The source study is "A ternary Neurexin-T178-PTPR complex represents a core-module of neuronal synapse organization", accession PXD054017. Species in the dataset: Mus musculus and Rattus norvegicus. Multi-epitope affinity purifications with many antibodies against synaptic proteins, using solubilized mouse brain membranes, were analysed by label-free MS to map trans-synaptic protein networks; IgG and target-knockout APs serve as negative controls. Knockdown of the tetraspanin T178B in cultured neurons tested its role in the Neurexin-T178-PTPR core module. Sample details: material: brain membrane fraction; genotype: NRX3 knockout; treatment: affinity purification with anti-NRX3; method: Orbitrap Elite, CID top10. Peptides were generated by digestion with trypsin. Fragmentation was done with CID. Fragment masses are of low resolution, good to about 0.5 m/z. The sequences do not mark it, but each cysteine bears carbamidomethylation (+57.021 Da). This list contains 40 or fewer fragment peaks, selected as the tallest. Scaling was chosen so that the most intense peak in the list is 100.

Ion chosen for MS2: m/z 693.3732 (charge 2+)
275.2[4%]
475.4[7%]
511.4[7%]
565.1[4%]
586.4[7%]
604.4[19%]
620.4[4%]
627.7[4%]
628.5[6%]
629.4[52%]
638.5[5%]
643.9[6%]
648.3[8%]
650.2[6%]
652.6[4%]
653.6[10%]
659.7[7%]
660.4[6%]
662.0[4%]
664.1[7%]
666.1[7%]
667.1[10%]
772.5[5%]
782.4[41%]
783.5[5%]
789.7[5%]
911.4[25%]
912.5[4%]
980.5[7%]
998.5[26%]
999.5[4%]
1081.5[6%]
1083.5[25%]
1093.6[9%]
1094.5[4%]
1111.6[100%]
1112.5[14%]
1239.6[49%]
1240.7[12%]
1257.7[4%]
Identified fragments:
275.2 → y2
475.4 → y4
604.4 → y5
511.4 → b5
782.4 → b7
911.4 → b8
998.5 → b9
1111.6 → b10
1239.6 → b11
586.4 → y5-18
1257.7 → y11-17
980.5 → b9-18
1093.6 → b10-18
1083.5 → a10
783.5 → b7+i
912.5 → b8+i
999.5 → b9+i
1112.5 → b10+i
1240.7 → b11+i
Rank 1: [Gln->pyro-Glu]-QTLNARDESIKK
P(correct): 99%
Chemical formula: C58H100N18O21; Monoisotopic mass: 1384.7310 Da; Error: +0.6 ppm; Explained intensity: 69%; Bonds covered: 6 of 11; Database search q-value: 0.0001; Neutral mass: 1384.732 Da; Order not fixed by the main ion series: Q1-A5, R6-D7